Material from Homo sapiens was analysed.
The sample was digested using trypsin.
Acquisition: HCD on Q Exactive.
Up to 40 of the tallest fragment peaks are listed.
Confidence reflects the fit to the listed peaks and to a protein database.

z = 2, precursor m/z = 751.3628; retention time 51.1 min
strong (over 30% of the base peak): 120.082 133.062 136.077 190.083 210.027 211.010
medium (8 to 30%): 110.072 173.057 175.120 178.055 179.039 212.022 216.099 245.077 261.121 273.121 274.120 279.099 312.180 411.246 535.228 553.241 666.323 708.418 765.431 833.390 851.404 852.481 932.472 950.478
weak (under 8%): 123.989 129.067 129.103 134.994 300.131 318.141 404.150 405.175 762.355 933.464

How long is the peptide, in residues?
A total of 16 residues.

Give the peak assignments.
110.07 -> immonium H | 120.08 -> immonium F | 129.07 -> internal GA | 133.06 -> y1 | 173.06 -> y2-NH3 | 190.08 -> y2 | 216.10 -> internal SGA | 261.12 -> y3 | 273.12 -> internal SGAG | 300.13 -> y4-H2O | 318.14 -> y4 | 405.18 -> y5 | 535.23 -> b5-H2O | 553.24 -> b5 | 666.32 -> b6 | 762.36 -> b8-H2O | 833.39 -> b9-H2O | 851.40 -> b9 | 932.47 -> b10-H2O | 950.48 -> b10

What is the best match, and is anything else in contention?
EQASHLGGAVFSGAGN
ID confidence: 0.99

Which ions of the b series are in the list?
b5, b6, b9 and b10.

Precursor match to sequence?
Theoretical m/z = 751.3551, thus error = +10.2 ppm.